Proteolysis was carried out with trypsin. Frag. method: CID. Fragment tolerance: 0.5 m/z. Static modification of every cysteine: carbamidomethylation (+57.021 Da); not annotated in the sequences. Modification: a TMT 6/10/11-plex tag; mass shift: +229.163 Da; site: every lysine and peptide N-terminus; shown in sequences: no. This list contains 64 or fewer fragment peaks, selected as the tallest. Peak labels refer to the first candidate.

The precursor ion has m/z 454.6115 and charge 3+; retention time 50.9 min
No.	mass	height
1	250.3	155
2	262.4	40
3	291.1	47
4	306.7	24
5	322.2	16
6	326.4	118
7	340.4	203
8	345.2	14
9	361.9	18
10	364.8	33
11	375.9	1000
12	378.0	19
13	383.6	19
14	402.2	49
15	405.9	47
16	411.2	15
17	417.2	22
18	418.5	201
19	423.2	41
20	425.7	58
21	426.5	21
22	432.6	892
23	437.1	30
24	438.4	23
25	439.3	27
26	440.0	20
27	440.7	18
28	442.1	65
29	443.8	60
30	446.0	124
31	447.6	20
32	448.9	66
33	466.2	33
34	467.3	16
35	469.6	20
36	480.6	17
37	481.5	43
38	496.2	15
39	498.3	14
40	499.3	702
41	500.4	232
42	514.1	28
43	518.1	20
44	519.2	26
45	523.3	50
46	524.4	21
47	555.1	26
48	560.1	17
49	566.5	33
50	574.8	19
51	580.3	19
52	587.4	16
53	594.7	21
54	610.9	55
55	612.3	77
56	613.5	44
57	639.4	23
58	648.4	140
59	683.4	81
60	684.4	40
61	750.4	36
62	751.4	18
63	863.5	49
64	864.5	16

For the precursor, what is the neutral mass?
From (m/z − 1.00728) × 3 we get 1360.813 Da.

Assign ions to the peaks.
mz,ion
402.2,y4
499.3,y5
250.3,y5^2
612.3,y6
306.7,y6^2
683.4,y7
523.3,b3
340.4,b5^2
750.4,b6
375.9,b6^2
863.5,b7
432.6,b7^2
500.4,y5+i
524.4,b3+i
684.4,y7+i
751.4,b6+i
864.5,b7+i

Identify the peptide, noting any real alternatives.
VHGGVALPGLGR (0.99)

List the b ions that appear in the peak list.
b3, b5, b6 and b7.

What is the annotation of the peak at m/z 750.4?
m/z 750.4 is b6: the first 6 residues (VHGGVA), charge 1+.